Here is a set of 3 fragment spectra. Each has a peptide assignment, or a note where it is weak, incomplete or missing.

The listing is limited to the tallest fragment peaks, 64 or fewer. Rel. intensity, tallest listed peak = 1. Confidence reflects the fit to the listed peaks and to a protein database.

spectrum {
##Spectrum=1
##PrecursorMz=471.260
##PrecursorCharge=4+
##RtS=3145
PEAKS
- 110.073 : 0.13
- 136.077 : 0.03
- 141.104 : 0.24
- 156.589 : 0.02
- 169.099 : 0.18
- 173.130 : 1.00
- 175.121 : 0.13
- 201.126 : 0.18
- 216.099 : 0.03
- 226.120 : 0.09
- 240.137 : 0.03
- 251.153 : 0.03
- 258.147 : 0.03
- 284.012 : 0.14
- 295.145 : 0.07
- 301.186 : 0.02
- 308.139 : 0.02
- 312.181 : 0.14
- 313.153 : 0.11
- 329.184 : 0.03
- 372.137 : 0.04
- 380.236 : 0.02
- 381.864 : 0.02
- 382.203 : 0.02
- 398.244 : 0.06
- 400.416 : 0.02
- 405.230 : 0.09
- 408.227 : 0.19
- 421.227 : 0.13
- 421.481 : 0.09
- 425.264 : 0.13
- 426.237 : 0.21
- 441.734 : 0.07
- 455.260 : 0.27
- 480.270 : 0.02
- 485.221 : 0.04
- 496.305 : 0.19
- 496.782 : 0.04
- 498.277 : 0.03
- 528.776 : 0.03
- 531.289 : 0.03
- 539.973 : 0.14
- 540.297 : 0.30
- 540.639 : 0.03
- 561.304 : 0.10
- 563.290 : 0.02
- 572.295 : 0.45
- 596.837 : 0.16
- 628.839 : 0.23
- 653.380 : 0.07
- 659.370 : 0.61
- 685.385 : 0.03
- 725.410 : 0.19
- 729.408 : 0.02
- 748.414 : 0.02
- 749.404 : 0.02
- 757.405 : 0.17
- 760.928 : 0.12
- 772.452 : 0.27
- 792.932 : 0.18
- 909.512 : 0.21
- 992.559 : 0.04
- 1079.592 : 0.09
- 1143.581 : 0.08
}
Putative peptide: SLPAGSLISM(+15.99)HIYALHR
ID confidence: almost certain
Close rivals: none
Formula: C84H136N24O23S
Monoisotopic mass: 1880.9931 Da
Source protein: Cytochrome P450 4B1 (CYP4B1, P13584)
Fragment ions:
imm(H) 110.073
imm(Y) 136.077
internal PA-CO 141.104
internal PA 169.099
a2 173.130
y1 175.121
b2 201.126
internal AGS 216.099
internal PAG 226.120
internal GSL-H2O 240.137
internal HI 251.153
internal GSL 258.147
y2 312.181
internal PAGS 313.153
internal AGSL 329.184
internal SM(+15.99)H 372.137
y9^3 381.864
a5 398.244
b5-H2O 408.227
y15^4 421.227
y15^4 isotope 421.481
y3 425.264
b5 426.237
y7^2 455.260
internal ISM(+15.99)H 485.221
y4 496.305
y8-CH4SO^2 496.782
y8^2 528.776
y9-CH4SO^2 540.297
y15^3 561.304
y9-H2O^2 563.290
y9^2 572.295
y10-CH4SO^2 596.837
y10^2 628.839
y11-CH4SO^2 653.380
y5 659.370
y11^2 685.385
y13-CH4SO^2 725.410
y13^2 757.405
y14-CH4SO^2 760.928
y6 772.452
y14^2 792.932
y7 909.512
y9 1143.581

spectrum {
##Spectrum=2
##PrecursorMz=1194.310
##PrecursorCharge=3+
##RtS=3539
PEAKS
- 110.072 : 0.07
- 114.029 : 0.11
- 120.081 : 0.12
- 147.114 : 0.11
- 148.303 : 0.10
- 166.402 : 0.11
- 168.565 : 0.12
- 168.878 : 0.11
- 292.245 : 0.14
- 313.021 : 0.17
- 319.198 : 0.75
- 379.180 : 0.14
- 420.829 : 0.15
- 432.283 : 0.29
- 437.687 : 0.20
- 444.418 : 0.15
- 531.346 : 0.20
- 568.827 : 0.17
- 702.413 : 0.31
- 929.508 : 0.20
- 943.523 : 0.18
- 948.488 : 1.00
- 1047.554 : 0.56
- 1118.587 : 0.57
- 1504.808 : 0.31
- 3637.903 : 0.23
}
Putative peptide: GITSVVPSHQATVLLFEPSNGTLLAVMDGNVITAK isolated at M+1
ID confidence: about even
Close rivals: none
Fragment ions:
imm(H) 110.072
imm(F) 120.081
y1 147.114
y3 319.198
y4 432.283
y5 531.346
y7 702.413
y9 948.488
y10 1047.554
y11 1118.587

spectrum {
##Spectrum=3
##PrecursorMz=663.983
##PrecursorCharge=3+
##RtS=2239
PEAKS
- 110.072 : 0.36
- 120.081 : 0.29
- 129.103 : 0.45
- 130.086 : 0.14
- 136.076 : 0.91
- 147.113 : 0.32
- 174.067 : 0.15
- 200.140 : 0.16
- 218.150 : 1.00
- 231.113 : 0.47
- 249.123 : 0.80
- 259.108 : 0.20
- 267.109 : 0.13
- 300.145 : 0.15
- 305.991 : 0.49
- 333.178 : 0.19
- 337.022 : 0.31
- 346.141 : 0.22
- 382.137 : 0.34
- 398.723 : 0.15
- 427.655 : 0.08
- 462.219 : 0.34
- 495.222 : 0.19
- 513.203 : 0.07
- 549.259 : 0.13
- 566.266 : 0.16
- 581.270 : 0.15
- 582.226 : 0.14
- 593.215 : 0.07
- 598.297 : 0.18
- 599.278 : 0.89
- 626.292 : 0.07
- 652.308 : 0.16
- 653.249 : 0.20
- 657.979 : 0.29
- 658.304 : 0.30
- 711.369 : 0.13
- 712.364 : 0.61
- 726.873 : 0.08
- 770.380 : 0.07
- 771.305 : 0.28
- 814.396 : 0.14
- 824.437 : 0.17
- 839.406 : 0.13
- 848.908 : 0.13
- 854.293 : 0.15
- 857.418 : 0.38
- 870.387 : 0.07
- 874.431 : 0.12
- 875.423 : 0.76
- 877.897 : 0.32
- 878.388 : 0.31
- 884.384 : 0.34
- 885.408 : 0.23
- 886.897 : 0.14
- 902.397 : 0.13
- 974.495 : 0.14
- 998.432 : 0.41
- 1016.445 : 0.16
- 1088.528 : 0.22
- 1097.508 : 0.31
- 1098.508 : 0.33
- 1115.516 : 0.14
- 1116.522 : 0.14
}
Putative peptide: EFSSSHNINVYIHEN(+0.98)AK
ID confidence: almost certain
Close rivals: none
Formula: C87H128N24O30
Monoisotopic mass: 1988.9228 Da
Source protein: Insulin-like peptide INSL6 (INSL6, Q9Y581)
Fragment ions:
imm(H) 110.072
imm(F) 120.081
y1-H2O 129.103
y1-NH3 130.086
imm(Y) 136.076
y1 147.113
y2-H2O 200.140
y2 218.150
a2 249.123
b2-H2O 259.108
internal HE 267.109
y5^2 300.145
y3 333.178
b3-H2O 346.141
internal HEN(+0.98) 382.137
y4 462.219
internal IHEN(+0.98) 495.222
b10-H2O^2 549.259
y5-H2O 581.270
y5 599.278
p-H2O^3 657.979
p-NH3^3 658.304
y6 712.364
y12^2 726.873
y13^2 770.380
b7-H2O 771.305
y15-NH3^2 848.908
y15^2 857.418
y7 875.423
b15-H2O^2 877.897
b15-NH3^2 878.388
b8-H2O 884.384
b15^2 886.897
b8 902.397
y8 974.495
b9-H2O 998.432
b9 1016.445
y9 1088.528
b10-H2O 1097.508
b10-H2O isotope 1098.508
b10 1115.516
b10 isotope 1116.522

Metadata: Organism(s): Homo sapiens. Protease: trypsin. Ion dissociation was performed by HCD.